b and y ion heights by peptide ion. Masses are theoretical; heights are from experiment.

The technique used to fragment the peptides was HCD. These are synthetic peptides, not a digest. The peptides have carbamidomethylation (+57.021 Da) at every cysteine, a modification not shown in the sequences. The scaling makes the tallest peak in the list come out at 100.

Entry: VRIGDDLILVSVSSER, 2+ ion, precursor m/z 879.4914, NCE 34
175.119 55 y(1)
256.177 18 b(2)
541.309 82 b(5)
656.336 100 b(6)
664.326 18 y(6)
763.394 18 y(7)
769.420 18 b(7)
876.479 36 y(8)
882.504 27 b(8)
989.563 18 y(9)
995.588 18 b(9)
1094.657 18 b(10)
1102.647 82 y(10)
1217.674 64 y(11)
1389.722 18 y(13)
1502.806 27 y(14)
1583.864 9 b(15)

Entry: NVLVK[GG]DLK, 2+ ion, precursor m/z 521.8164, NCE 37
147.113 13 y(1)
214.119 50 b(2)
260.197 25 y(2)
327.203 18 b(3)
375.224 22 y(3)
415.261 1 y(6)^2+
617.362 55 y(4)
716.430 53 y(5)
829.514 100 y(6)
928.583 3 y(7)

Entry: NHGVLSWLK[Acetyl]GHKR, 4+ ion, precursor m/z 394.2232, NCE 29
175.119 22 y(1)
220.640 2 y(3)^2+
249.151 1 y(4)^2+
252.109 29 b(2)
303.214 11 y(2)
304.661 2 b(6)^2+
309.131 50 b(3)
322.859 2 y(7)^3+
334.204 52 y(5)^2+
351.870 1 y(8)^3+
390.746 100 y(6)^2+
408.199 96 b(4)
440.273 10 y(3)
483.785 39 y(7)^2+
497.294 62 y(4)
521.283 32 b(5)
527.301 55 y(8)^2+
608.315 11 b(6)
667.400 47 y(5)
780.484 34 y(6)

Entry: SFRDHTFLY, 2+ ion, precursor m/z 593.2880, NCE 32
182.081 16 y(1)
235.108 1 b(2)
295.165 19 y(2)
322.151 20 b(5)^2+
340.674 2 y(5)^2+
372.675 100 b(6)^2+
391.209 3 b(3)
446.209 59 b(7)^2+
502.751 19 b(8)^2+
506.236 11 b(4)
643.295 30 b(5)
744.342 17 b(6)
891.411 31 b(7)
951.468 2 y(7)
1004.495 5 b(8)

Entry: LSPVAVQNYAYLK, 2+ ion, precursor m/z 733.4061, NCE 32
147.113 21 y(1)
201.123 16 b(2)
260.197 21 y(2)
298.176 4 b(3)
397.245 5 b(4)
423.260 27 y(3)
468.282 9 b(5)
494.297 18 y(4)
499.769 2 y(8)^2+
567.350 3 b(6)
584.822 2 y(10)^2+
633.348 75 y(11)^2+
657.361 12 y(5)
676.864 4 y(12)^2+
771.404 24 y(6)
899.462 50 y(7)
998.531 45 y(8)
1069.568 100 y(9)
1168.636 18 y(10)
1265.689 14 y(11)
1352.721 2 y(12)